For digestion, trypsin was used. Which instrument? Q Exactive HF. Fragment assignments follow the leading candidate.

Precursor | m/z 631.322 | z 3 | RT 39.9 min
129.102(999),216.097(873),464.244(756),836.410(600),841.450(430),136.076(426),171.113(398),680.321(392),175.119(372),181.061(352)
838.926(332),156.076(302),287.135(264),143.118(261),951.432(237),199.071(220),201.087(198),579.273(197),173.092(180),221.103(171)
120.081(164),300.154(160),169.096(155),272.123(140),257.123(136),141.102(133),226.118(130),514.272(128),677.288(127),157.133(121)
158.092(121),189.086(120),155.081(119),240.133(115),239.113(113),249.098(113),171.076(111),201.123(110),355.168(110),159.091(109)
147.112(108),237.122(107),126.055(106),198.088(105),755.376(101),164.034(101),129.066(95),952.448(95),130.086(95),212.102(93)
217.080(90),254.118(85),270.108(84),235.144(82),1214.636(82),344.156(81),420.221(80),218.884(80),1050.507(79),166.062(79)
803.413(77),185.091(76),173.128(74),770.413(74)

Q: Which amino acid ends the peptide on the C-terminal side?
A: Arginine [R].

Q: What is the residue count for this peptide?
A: It has 18 residues.

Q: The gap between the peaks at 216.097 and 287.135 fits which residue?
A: The two peaks differ by 71.038; this matches alanine (A), residue mass 71.037.

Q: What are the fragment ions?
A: 175.119 = y1, 464.244 = y4, 579.273 = y5, 680.321 = y6, 836.410 = y8, 951.432 = y9, 1050.507 = y10, 803.413 = y15^2, 838.926 = y16^2, 216.097 = b2, 287.135 = b3, 158.092 = y1-NH3, 198.088 = b2-H2O, 199.071 = b2-NH3, 270.108 = b3-NH3, 272.123 = internal VDG

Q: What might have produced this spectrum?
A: SQAATNRLVDGVTDTTSR
Confidence: very strong